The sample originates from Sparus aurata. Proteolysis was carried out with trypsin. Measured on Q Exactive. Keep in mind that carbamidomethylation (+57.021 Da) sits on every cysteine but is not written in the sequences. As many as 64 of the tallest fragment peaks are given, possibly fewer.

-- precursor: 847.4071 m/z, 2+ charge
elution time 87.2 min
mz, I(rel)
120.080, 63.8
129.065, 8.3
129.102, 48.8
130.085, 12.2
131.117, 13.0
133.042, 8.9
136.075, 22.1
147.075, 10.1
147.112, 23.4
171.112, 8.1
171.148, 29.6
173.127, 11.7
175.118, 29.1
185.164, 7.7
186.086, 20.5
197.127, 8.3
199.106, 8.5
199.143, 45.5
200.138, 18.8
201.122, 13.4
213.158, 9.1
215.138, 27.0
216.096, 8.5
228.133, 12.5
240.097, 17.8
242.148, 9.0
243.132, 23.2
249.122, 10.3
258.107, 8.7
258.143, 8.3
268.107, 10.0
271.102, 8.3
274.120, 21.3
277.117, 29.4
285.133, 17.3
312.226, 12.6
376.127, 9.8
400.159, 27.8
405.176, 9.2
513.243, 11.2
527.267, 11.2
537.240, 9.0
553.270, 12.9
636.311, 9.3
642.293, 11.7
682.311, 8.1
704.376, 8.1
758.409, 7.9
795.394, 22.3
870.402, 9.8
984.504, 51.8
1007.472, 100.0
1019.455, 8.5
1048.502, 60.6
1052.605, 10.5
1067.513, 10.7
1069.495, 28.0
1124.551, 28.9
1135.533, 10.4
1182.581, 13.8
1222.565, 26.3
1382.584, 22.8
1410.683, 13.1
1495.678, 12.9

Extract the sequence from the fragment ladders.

Taking the precursor at m/z 847.4071 with its charge of 2+, we get a neutral mass of 1692.800 Da.

y ladder as read from the C-terminus, with water plus a proton (19.018) as the base:
y1 175.118: +156.100 = R
y? 553.270: +378.152 = residues left unassigned
y? 682.311: +129.041 = E
y? 795.394: +113.083 = L/I
y? 1007.472: +212.078 = a gap that could be D + P
y? 1135.533: +128.061 = Q
y? 1222.565: +87.032 = S
y? 1382.584: +160.019 = C(+57.02)
y? 1495.678: +113.094 = L/I
From the final y ion to the full peptide (MH+): 198.13 = a gap consistent with V + V

The b series is read from the N-terminus and starts from a proton (1.007):
b2 199.143: +198.136 = a gap consistent with V + V
b3 312.226: +113.083 = L/I

The steps fix [198.136]LCSQ[212.078]LE[378.152]R, where a mass stands for residues that they leave open. Read L as L or I.

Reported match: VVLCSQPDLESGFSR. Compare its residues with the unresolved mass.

198.136: VV, 198.137 by calculation
212.078: PD, 212.080 by calculation
378.152: SGFS, 378.154 by calculation
The peptide's calculated mass is 1692.814 Da.

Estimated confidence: 90%
Marked peaks: y1 175.118; y5 553.270; y6 682.311; y7 795.394; y9 1007.472; y10 1135.533; y11 1222.565; y12 1382.584; y13 1495.678; b2 199.143; b3 312.226; a2 171.148; CSQ internal 376.127; imm F 120.080; imm C(cam) 133.042